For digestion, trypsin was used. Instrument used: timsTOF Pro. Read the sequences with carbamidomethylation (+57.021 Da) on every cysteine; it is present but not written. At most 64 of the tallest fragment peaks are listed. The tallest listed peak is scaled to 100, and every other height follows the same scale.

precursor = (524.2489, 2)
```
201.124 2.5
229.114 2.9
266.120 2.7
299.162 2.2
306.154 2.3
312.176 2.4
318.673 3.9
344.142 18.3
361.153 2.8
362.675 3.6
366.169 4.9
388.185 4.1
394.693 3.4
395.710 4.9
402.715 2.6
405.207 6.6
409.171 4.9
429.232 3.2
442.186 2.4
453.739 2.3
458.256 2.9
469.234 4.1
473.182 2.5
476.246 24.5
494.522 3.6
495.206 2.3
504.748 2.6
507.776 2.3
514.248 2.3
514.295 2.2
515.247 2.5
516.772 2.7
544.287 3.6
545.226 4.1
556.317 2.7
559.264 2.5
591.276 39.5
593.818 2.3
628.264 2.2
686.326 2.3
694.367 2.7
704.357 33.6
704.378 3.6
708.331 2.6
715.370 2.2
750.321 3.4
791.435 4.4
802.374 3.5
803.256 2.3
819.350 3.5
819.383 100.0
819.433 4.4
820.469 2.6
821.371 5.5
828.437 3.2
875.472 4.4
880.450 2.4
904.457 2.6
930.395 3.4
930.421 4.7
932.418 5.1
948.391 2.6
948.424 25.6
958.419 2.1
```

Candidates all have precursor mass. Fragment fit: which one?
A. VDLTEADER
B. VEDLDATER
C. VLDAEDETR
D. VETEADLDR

VEDLDATER (B). Count the b and y ions that match: 2 for A, 7 for B, 2 for C and 2 for D.

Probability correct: 0.99
Peak labels:
201.124: a2
344.142: b3
388.185: y3-17
405.207: y3
476.246: y4
515.247: p-18^2
591.276: y5
704.357: y6
819.383: y7
930.421: y8-18
948.424: y8